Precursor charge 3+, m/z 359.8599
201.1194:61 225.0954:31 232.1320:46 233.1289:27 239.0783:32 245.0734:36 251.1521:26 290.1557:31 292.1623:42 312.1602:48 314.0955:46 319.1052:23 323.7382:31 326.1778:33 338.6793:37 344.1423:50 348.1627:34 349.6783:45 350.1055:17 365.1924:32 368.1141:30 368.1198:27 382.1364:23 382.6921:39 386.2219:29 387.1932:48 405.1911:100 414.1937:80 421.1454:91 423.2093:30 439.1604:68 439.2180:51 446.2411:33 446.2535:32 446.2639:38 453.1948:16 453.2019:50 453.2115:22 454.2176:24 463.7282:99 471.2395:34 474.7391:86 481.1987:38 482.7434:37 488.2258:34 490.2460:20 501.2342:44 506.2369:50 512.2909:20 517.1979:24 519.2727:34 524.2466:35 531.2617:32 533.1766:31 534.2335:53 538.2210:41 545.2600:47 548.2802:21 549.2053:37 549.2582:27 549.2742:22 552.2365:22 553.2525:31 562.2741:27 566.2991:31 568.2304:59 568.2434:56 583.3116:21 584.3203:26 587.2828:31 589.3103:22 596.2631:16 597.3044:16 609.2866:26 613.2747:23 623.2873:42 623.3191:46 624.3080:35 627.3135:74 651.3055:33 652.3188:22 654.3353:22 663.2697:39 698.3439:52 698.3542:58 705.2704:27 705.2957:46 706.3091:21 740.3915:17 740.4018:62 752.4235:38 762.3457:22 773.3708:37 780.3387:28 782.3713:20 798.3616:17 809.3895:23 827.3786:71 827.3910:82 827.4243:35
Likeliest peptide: LHSIDHDIK 0.90
Precursor mass error: -3.3 ppm
Cleavages seen: 5 of 8
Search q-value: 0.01
Ions assigned: 251.1521 -> b2, 482.7434 -> y8 2+, 512.2909 -> y4, 548.2802 -> b5-H2O, 566.2991 -> b5, 627.3135 -> y5, 740.3915 -> y6, 827.4243 -> y7

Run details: The material is from Candidatus Lokiarchaeum ossiferum. Conditions of this sample: material: formaldehyde-crosslinked cell lysate; treatment: IgG beads (control); extract: immunoprecipitation, on-bead digest. Protease used: trypsin. The instrument used was timsTOF HT.